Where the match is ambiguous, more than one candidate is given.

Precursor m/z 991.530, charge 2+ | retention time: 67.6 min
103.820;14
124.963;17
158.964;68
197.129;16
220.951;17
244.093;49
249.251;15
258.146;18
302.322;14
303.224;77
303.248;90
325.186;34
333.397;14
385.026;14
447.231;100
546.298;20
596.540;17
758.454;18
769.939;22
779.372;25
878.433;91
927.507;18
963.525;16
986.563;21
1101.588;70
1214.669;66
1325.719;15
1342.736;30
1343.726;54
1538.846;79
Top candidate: DAGLSPVQIDEVVLVGGGTR
P(correct): 0.90
Alternative assignments: none
Monoisotopic mass: 1981.0480 Da; Matched intensity: 50%; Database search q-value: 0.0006; Protein match: Chaperone protein dnaK3 (dnaK3, P73098); Position in protein: 321-340; Species: Synechocystis sp.; Neutral mass: 1981.045 Da; Residues the ladder does not order: D1-G3, L4-S5, P6-V7, E11-V12, V13-L14, G16-R20
Marked peaks: internal PV (197.129), b3 (244.093), internal GLS (258.146), internal PVQ (325.186), y5 (447.231), y6 (546.298), y8 (758.454), y15++ (769.939), y10 (986.563), y11 (1101.588), y12 (1214.669), y13-NH3 (1325.719), y13 (1342.736), y15 (1538.846)

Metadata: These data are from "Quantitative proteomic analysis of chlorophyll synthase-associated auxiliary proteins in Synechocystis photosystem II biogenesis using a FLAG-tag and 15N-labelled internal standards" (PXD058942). Species: Synechocystis sp. PCC 6803. Recorded for this sample: strain: FLAG-ChlG/ΔchlG/ΔhliC; genotype: FLAG-tagged ChlG, chlG deletion, hliC knockout; material: thylakoid membranes; treatment: high light (300 µmol photons m-2 s-1); time: 2 h high light; medium: BG11; extract: anti-FLAG pulldown of FLAG-ChlG complexes. Digest: trypsin. The mass spectrometer was Q Exactive HF.